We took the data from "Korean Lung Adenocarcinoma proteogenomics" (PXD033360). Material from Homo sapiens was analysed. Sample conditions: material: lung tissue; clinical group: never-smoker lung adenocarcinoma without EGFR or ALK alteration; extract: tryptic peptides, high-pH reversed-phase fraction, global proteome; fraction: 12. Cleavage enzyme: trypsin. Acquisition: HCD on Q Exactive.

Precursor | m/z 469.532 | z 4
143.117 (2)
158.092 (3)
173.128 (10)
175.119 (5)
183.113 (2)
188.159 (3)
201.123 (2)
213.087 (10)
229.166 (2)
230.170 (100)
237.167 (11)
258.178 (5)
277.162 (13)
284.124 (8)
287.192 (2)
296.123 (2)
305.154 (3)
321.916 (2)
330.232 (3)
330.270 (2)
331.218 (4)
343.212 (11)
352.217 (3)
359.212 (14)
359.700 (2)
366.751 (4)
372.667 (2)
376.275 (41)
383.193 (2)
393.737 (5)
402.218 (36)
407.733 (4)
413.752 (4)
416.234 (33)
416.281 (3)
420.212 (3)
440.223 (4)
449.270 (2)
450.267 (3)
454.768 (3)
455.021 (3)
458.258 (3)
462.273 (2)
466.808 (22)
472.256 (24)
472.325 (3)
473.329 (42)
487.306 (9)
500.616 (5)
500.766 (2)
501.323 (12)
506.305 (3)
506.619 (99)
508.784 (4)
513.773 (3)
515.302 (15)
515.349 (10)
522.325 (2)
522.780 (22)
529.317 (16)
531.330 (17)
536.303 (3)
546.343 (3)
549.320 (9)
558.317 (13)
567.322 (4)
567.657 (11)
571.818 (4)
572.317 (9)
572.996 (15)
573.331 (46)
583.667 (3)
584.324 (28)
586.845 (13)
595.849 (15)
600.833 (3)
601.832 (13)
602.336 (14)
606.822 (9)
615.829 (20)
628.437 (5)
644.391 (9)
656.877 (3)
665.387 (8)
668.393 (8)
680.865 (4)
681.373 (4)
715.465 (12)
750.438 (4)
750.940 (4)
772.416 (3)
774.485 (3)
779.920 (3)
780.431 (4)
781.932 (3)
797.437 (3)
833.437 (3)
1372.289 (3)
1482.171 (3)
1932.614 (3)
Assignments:
* 376.28 = y1 +K[TMT6plex]
* 366.75 = y4 2+ +SLR
* 416.28 = y5 2+ +V
* 466.81 = y6 2+ +T
* 531.33 = y7 2+ +E
* 595.85 = y8 2+ +E
* 506.31 = y11 3+ +GIR
* 359.21 = b1 +[TMT6plex]-E
* 416.23 = b2 +G
* 529.32 = b3 +I
* 343.21 = b4 2+ +R
* 407.73 = b5 2+ +E
* 472.26 = b6 2+ +E
* 522.78 = b7 2+ +T
* 572.32 = b8 2+ +V
* 615.83 = b9 2+ +S
* 500.62 = b11 3+ +LR
* 515.35 = y2-NH3
* 258.18 = y2-NH3 2+
* 628.44 = y3-NH3
* 715.47 = y4-NH3
* 522.33 = y7-H2O 2+
* 586.85 = y8-H2O 2+
* 665.39 = y9-NH3 2+
* 750.44 = y11-NH3 2+
* 668.39 = b4-NH3
* 797.44 = b5-NH3
* 513.77 = b7-H2O 2+
* 606.82 = b9-H2O 2+
* 331.22 = a1
* 501.32 = a3
* 230.17 = intact tag
* 750.94 = y11-NH3 2+ isotope
Top hit: [TMT6plex]-EGIREETVSLRK[TMT6plex] [firm, 99%]
Elemental formula: C75[13C]8H145N21[15N]2O25 | Theoretical neutral mass: 1874.0991 Da | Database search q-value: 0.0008 | From protein: Proteasome subunit beta type-1 (PSMB1, P20618) | Position in protein: 229-240 | Residues the ladder does not order: L10-R11